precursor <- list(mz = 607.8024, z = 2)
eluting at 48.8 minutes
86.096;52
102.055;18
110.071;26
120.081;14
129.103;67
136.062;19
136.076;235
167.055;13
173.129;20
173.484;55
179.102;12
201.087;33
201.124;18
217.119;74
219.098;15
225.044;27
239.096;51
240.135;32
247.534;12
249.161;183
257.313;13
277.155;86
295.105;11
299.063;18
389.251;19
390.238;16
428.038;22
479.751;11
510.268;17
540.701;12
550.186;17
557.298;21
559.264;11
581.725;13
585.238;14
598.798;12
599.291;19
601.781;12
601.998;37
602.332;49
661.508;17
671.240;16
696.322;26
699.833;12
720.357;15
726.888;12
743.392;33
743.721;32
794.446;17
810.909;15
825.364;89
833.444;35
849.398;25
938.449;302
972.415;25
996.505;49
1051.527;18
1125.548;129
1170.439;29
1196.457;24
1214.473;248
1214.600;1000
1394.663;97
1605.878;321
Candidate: YLIEKGEYEA
Reliability: 99%
PTMs: none
Elemental formula: C56H83N11O19
Monoisotopic mass: 1213.5867 Da
Cleavages seen: 7 of 9
Order taken from the database: K5-E7
Matched peaks: 86.096 L/I immonium | 102.055 E immonium | 136.076 Y immonium | 201.087 y2-H2O | 219.098 y2 | 249.161 a2 | 277.155 b2 | 390.238 b3 | 598.798 parent-H2O 2+ | 599.291 parent-NH3 2+ | 696.322 y6 | 825.364 y7 | 833.444 b7 | 938.449 y8 | 996.505 b8 | 1051.527 y9 | 1125.548 b9 | 1214.600 parent

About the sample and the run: The sample comes from Homo sapiens. Conditions of this sample: run type: fraction series; strain: SK-N-MC expressing HLA-A*02:01; material: cells; health: Ewing sarcoma; treatment: untreated; extract: HLA class I peptides (bb7.2 immunoprecipitation); fraction: 6. Protease treatment was omitted before the peptides were measured. Instrument | Orbitrap Fusion.